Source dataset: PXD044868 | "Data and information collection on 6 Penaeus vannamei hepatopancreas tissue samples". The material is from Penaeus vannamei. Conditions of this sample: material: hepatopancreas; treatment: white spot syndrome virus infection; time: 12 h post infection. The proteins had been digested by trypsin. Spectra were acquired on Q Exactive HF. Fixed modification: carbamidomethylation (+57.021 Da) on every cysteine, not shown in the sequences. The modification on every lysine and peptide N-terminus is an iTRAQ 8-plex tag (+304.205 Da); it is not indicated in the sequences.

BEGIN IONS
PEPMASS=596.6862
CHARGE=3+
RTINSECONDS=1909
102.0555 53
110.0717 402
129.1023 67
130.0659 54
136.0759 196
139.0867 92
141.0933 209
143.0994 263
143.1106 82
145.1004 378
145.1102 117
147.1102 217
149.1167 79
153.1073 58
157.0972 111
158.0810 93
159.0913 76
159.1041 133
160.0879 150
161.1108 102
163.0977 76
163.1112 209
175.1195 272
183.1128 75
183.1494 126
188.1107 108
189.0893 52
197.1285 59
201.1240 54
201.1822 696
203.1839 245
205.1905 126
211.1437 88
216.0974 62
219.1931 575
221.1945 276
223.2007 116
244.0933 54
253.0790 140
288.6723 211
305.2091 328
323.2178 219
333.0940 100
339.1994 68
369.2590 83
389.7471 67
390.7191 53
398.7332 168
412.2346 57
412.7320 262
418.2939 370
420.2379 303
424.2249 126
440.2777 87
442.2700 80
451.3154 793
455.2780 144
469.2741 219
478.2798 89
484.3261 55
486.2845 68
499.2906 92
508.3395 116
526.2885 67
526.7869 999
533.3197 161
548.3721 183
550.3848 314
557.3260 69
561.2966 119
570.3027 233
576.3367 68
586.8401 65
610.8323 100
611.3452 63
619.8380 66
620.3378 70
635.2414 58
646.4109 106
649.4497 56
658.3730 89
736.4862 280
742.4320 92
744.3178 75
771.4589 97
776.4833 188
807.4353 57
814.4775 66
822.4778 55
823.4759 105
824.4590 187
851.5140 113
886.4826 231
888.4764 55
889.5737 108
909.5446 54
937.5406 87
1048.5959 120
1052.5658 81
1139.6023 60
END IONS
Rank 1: RDTFIN(deam)SVVK
Match confidence: almost certain
Elemental formula: C66[13C]14H134N20[15N]2O23 | Monoisotopic mass: 1787.0403 Da | Precursor mass error: -1.9 ppm | Share of listed intensity explained: 29% | Protein: Chitinase 1 (C7M84_004890, A0A3R7MAG0) | Position in protein: 145-154 | Organism: Penaeus vannamei | Order not shown by the fragments: R1-D2
Peak assignments: 288.6723 -> b(2)^2 | 339.1994 -> b(3)^2 | 412.7320 -> b(4)^2 | 451.3154 -> y(1) | 469.2741 -> b(5)^2 | 526.7869 -> b(6)^2 | 550.3848 -> y(2) | 561.2966 -> b(7)-18^2 | 570.3027 -> b(7)^2 | 576.3367 -> b(2) | 610.8323 -> b(8)-18^2 | 619.8380 -> b(8)^2 | 620.3378 -> b(8)^2 13C | 649.4497 -> y(3) | 736.4862 -> y(4) | 807.4353 -> b(4)-17 | 824.4590 -> b(4) | 851.5140 -> y(5) | 909.5446 -> a(5) | 937.5406 -> b(5) | 1052.5658 -> b(6) | 1139.6023 -> b(7)